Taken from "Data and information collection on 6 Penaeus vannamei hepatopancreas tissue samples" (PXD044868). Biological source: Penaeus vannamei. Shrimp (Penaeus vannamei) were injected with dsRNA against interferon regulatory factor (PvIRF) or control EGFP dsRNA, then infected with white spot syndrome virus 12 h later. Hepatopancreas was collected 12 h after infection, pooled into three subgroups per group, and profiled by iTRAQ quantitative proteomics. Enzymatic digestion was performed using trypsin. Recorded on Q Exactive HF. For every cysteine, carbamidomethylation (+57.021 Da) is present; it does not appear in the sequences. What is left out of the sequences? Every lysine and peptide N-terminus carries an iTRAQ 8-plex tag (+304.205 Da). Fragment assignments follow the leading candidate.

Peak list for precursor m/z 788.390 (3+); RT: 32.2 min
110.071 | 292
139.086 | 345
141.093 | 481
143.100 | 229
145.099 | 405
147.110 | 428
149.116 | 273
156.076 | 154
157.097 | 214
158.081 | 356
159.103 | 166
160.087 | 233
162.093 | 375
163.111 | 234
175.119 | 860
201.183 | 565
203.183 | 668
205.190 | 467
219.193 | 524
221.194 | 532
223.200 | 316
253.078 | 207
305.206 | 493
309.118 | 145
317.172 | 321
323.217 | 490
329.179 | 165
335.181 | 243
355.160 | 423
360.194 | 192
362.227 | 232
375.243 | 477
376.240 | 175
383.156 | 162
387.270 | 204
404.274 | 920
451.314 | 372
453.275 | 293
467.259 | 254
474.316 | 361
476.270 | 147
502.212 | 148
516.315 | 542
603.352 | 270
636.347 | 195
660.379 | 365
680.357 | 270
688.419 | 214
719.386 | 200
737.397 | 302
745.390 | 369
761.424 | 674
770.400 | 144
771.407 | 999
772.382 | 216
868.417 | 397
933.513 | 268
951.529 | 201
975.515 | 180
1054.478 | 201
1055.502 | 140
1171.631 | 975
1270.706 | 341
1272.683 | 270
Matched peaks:
mz,ion
175.119,y1 +R
680.357,y6
868.417,y8 +GM
1054.478,y10 +GE
636.347,b3 +TET
737.397,b4 +T
951.529,b6 +IT
719.386,b4-H2O
933.513,b6-H2O
Peptide: TETTITVGSDGEGMTTTTTR
Assignment confidence: high
PTMs: only the fixed ones
Formula: C88[13C]7H163N26[15N]O40S
Share of listed intensity explained: 13%
Protein match: Smoothelin domain-containing protein (C7M84_000069, A0A3R7PSG3)